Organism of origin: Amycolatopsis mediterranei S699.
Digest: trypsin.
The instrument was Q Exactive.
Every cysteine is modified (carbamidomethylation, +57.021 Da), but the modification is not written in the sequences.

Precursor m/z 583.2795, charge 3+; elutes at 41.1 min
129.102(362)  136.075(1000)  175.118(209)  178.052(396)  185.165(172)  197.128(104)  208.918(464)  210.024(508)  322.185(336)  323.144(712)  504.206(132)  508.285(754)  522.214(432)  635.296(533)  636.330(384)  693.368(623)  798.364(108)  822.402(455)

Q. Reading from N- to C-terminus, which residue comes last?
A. It is arginine (R).

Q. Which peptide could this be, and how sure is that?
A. DDKYIYQEGQSVFR (99%)

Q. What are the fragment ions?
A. immonium Y at 136.075, y1+ at 175.118, y2+ at 322.185, b4-H2O+ at 504.206, y4+ at 508.285, b4+ at 522.214, b5+ at 635.296, y5+ at 636.330, y6+ at 693.368, b6+ at 798.364, y7+ at 822.402

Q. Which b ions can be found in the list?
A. b4, b5 and b6.

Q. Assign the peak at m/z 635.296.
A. Ion b5+ is the peak at m/z 635.296: the first 5 residues (DDKYI), charge 1+.

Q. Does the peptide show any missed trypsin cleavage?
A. Yes, 1; the enzyme did not cut after K3.